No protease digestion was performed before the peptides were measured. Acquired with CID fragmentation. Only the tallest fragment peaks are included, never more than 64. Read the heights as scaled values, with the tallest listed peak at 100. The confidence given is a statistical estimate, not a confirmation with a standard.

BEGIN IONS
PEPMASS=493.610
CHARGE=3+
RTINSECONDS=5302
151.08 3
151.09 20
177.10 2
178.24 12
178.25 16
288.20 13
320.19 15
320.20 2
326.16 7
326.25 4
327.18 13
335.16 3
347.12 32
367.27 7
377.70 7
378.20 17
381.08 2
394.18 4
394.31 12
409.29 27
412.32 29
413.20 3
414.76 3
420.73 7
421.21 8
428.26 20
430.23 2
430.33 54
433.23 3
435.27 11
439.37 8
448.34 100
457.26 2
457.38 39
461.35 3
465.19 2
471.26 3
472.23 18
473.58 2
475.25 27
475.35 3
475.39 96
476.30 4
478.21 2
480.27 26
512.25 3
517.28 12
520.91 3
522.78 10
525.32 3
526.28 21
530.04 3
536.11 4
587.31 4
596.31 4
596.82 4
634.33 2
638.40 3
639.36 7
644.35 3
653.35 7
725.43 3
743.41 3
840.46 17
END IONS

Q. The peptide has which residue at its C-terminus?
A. It is arginine (R).

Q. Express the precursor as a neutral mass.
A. 1477.808 Da. Working: subtract the proton mass 1.00728 from the m/z, then multiply by 3.

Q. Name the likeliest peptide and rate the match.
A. KIWPLSDFGFLR
Posterior probability: 0.99

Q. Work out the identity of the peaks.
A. 288.20 y2, 320.19 y5²⁺, 377.70 y6²⁺, 413.20 internal PLSD, 420.73 b7²⁺, 421.21 y7²⁺, 428.26 b3, 435.27 y3, 517.28 y9-H2O²⁺, 522.78 b9²⁺, 525.32 b4, 526.28 y9²⁺, 587.31 b10-H2O²⁺, 596.31 b10²⁺, 596.82 b10²⁺+i, 638.40 b5, 639.36 y5, 725.43 b6, 840.46 b7

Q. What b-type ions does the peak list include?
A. b3, b4, b5, b6, b7, b9 and b10.

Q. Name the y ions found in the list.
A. y2, y3, y5, y6, y7 and y9.

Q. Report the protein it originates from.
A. Mitochondrial inner membrane protease subunit 1 (IMMP1L, Q96LU5), residues 144 to 155.